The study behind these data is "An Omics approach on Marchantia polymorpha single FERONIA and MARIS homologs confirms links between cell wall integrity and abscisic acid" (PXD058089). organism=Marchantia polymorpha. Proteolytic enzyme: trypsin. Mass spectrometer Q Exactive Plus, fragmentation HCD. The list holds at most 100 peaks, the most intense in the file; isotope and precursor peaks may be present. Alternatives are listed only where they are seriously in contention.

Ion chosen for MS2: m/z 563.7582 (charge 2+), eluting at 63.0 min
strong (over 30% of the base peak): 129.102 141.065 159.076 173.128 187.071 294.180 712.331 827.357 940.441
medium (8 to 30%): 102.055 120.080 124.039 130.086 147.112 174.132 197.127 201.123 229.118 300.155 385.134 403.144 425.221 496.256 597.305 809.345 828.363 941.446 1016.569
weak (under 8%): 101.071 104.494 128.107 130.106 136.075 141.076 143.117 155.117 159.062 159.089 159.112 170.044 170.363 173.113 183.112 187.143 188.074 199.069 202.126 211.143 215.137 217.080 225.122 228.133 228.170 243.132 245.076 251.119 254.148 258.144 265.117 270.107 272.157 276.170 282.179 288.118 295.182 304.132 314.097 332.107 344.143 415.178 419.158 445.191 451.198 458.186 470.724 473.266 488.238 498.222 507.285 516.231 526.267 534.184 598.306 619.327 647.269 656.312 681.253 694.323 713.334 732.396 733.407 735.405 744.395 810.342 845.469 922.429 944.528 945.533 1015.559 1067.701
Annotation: imm. E = 102.055, imm. F = 120.080, y1-H2O = 129.102, y1-NH3 = 130.086, y1-H2O isotope = 130.106, y1 = 147.112, a2 = 159.076, b2 = 187.071, b2 isotope = 188.074, internal DT-H2O = 199.069, internal LD-CO = 201.123, internal LD-CO isotope = 202.126, internal EL-CO = 215.137, internal DT = 217.080, internal EL-H2O = 225.122, internal LD = 229.118, internal EL = 243.132, internal DTA-H2O = 270.107, a3 = 272.157, y2-H2O = 276.170, internal DTA = 288.118, y2 = 294.180, y2 isotope = 295.182, b3 = 300.155, internal TAM = 304.132, internal DDT-H2O = 314.097, internal DDT = 332.107, internal LDD = 344.143, internal DDTA = 403.144, b4 = 415.178, internal DTAM = 419.158, y3 = 425.221, internal LDDT = 445.191, internal TAMF = 451.198, y8++ = 470.724, y4 = 496.256, y5 = 597.305, y5 isotope = 598.306, y6-H2O = 694.323, y6 = 712.331, y6 isotope = 713.334, y7-H2O = 809.345, y7-H2O isotope = 810.342, y7 = 827.357, y7 isotope = 828.363, y8-H2O = 922.429, y8 = 940.441, y8 isotope = 941.446
Best candidate: GELDDTAMFK
Probability: 99%
Mods: none | Error: +0.6 ppm | Matched intensity: 71% | Bond coverage: 8 of 9 | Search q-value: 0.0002 | From protein: ATP citrate synthase (AXG93_4908s1150, A0A176WA76) | Residues: 216-225 | Observed mass: 1125.502 Da | Residues whose order the peaks leave open: G1-E2